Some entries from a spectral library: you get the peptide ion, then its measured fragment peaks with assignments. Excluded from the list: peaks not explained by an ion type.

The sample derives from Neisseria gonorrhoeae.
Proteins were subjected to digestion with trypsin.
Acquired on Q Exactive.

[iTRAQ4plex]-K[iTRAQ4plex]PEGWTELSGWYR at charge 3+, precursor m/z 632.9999
136.076:47% <immonium Y>
145.109:49% <cleaved tag>
159.092:51% <immonium W>
175.119:26% <y_1>
321.156:19% <y_2-NH3>
417.307:28% <b_1>
581.282:41% <y_4>
643.403:33% <b_3>
668.315:100% <y_5>
781.398:79% <y_6>
910.443:62% <y_7>
969.538:30% <b_6-H2O>
987.552:20% <b_6>
1011.490:57% <y_8>
1116.592:37% <b_7>
Confidence: 99%